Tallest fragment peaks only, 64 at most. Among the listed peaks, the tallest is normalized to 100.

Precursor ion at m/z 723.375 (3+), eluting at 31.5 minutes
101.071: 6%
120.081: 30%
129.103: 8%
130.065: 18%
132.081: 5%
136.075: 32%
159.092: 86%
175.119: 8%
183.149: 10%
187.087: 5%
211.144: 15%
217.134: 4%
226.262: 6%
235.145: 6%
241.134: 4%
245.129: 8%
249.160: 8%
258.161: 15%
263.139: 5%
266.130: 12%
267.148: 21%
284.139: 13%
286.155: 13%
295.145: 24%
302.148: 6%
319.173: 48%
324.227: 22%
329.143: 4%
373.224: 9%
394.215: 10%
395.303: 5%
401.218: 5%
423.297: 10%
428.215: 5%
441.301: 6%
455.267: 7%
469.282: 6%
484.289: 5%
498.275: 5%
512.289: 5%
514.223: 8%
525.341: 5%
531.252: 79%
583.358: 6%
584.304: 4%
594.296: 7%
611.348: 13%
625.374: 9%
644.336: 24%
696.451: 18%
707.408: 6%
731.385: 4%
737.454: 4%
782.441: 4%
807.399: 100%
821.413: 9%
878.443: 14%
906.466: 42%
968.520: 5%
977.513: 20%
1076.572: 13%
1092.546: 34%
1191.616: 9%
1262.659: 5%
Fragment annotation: y1 +R at 175.119, y3 +GS at 319.173, y5 +PD at 531.252, y5^2 at 266.130, y6 +L at 644.336, y7 +Y at 807.399, y8 +V at 906.466, y9 +W at 1092.546, y10 +V at 1191.616, b2 +FF at 295.145, b3 +V at 394.215, b5 +AE at 594.296, b7 +QV at 821.413, b8 +G at 878.443, b9 +V at 977.513, b10 +V at 1076.572, b11 +W at 1262.659, y3-NH3 at 302.148, y5-NH3 at 514.223, a2 at 267.148, int(LP-CO) at 183.149, int(LP) at 211.144, int(VY-CO) at 235.145, int(VW-CO) at 258.161, int(VY) at 263.139, int(VW) at 286.155, int(VAEQ) at 428.215, int(VVWV) at 484.289, imm Q at 101.071, imm F at 120.081, imm Y at 136.075, imm W at 159.092
ID: FFVAEQVGVVWVYLPDGSR - 99%
Modified residues: none
Elemental formula: C104H150N24O27
Intensity explained: 75%
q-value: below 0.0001
Protein match: HHIP-like protein 2 (HHIPL2, Q6UWX4)
Protein positions: 232-250
Observed mass: 2167.103 Da
Order not shown by the fragments: A4-E5, Q6-V7, P15-D16, G17-S18

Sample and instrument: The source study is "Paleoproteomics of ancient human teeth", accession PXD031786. Species of origin: Homo sapiens. Sample details: material: ancient tooth. The proteins were cleaved with trypsin. The measurements were made on Orbitrap Exploris 480.